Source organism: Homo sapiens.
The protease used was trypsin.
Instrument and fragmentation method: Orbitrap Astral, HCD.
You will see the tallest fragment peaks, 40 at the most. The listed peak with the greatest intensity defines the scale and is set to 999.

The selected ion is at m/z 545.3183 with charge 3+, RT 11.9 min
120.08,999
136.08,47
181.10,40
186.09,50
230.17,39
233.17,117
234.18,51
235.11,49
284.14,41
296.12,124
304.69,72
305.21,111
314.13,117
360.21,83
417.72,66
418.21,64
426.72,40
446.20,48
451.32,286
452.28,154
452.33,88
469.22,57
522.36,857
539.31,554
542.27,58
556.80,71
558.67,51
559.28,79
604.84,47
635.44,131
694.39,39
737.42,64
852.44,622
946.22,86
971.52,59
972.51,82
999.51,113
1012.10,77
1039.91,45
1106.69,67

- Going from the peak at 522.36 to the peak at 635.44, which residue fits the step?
  gap=113.08; residue=leucine or isoleucine (L/I); residue mass=113.08

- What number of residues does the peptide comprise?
  9 residues.

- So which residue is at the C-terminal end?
  Lysine, written K.

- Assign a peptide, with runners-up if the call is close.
  * (+304.21)-FSPTDFLAK(+304.21) (99%)

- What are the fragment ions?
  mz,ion
451.32,y_1
522.36,y_2
635.44,y_3
452.28,b_1
539.31,b_2
852.44,b_5
999.51,b_6
971.52,a_6
296.12,internal PTD-H2O
314.13,internal PTD
120.08,imm(F)
305.21,cleaved tag

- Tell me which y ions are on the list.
  y1, y2 and y3.

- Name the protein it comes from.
  Leucine-rich PPR motif-containing protein, mitochondrial (LRPPRC, P42704), residues 179 to 187.

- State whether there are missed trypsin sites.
  No, none.